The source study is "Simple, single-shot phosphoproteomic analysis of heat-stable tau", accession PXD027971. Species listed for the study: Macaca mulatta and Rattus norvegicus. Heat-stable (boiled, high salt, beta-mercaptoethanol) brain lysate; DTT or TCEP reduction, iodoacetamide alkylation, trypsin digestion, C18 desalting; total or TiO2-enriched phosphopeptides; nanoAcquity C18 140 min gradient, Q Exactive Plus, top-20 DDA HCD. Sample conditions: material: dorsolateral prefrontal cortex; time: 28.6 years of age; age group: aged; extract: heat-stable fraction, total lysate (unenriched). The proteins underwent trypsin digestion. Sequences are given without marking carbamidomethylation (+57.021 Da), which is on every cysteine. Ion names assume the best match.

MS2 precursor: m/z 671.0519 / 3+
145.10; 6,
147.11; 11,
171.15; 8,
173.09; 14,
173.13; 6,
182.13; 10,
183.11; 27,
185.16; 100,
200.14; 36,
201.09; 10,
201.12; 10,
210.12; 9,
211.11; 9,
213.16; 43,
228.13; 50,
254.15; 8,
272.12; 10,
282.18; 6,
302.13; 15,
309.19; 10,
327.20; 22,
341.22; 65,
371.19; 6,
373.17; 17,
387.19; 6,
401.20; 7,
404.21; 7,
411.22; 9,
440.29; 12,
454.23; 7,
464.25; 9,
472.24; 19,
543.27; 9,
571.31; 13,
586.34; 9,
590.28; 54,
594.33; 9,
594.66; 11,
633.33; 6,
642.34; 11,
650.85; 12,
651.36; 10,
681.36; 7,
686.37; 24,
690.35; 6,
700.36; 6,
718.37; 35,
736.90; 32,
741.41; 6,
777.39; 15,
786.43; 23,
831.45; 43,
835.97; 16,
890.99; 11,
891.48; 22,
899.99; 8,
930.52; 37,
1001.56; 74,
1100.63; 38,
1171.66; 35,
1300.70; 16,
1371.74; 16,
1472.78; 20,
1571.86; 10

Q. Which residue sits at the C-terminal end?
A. Lysine (K).

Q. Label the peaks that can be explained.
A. y1 (147.11); y3 (404.21); y5 (590.28); y6 (718.37); y7 (831.45); y8 (930.52); y9 (1001.56); y10 (1100.63); y11 (1171.66); y11++ (586.34); y12 (1300.70); y12++ (650.85); y13 (1371.74); y13++ (686.37); y14 (1472.78); y14++ (736.90); y15 (1571.86); y15++ (786.43); y16++ (835.97); y17++ (899.99); b2 (213.16); b3 (341.22); b4 (440.29); y3-NH3 (387.19); y6-H2O (700.36); y12-NH3++ (642.34); y17-H2O++ (890.99); y17-NH3++ (891.48); a2 (185.16); int(TA-CO) (145.10); int(TA) (173.09); int(VT-CO) (173.13); int(VT-H2O) (183.11); int(VQ-CO) (200.14); int(AE) (201.09); int(VT) (201.12); int(VQ) (228.13); int(AEA) (272.12); int(TAE) (302.13); int(VQV) (327.20); int(AEAV) (371.19); int(TAEA) (373.17); int(VTAE) (401.20)

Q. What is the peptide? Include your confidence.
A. IVQVVTAEAVAVLKGEQEK
Estimated confidence: 0.99
Not ruled out: -

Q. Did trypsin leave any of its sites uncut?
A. The count is 1, after K14.